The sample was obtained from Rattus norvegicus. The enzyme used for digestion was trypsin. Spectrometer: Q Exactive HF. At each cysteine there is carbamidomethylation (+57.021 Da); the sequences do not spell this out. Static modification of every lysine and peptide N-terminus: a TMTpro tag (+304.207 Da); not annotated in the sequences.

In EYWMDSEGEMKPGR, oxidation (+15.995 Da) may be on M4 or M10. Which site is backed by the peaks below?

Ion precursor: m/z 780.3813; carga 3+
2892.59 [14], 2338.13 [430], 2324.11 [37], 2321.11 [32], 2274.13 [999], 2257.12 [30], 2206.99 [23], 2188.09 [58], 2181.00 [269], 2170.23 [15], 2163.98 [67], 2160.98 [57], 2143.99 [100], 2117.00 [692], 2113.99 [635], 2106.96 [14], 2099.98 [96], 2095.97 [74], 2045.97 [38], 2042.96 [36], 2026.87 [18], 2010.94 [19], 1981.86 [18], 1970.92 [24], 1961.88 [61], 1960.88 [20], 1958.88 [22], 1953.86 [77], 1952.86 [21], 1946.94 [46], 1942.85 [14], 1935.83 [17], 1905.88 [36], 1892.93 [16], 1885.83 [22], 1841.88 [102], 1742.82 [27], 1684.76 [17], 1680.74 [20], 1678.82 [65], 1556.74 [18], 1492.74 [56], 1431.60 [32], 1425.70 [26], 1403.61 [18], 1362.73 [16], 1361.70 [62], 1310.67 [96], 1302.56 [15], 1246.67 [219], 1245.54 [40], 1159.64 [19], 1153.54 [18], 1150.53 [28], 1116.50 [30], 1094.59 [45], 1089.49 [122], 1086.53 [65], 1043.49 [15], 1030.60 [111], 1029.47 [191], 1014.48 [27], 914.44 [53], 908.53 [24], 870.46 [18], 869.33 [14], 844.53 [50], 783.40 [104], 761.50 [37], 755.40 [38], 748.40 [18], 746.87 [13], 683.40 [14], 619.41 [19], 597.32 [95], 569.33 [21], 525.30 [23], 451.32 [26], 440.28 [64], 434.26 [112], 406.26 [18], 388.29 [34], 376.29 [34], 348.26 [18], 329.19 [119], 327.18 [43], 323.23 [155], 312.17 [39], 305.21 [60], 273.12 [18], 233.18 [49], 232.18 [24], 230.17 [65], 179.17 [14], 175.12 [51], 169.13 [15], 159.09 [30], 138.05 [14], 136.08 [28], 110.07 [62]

Putting the modification on M10 matches b4 at 914.44, b5 at 1029.47 and y9 at 1310.67; putting it on M4 does not. Modified at M10: EYWMDSEGEM[Oxidation]KPGR.

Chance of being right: 99%
Peak identities:
136.08: immonium Y
159.09: immonium W
175.12: y1
305.21: cleaved tag
312.17: y3-NH3
329.19: y3
406.26: a1
434.26: b1
569.33: a2
597.32: b2
755.40: a3
761.50: y4
783.40: b3
844.53: y5-CH4SO
908.53: y5
914.44: b4
1029.47: b5
1030.60: y7-CH4SO
1094.59: y7
1116.50: b6
1159.64: y8-CH4SO
1245.54: b7
1246.67: y9-CH4SO
1302.56: b8
1310.67: y9
1361.70: y10-CH4SO
1403.61: a9
1425.70: y10
1431.60: b9
1492.74: y11-CH4SO
1556.74: y11
1678.82: y12-CH4SO
1742.82: y12
1841.88: y13-CH4SO
1905.88: y13
1946.94: b11-CH4SO
2010.94: b11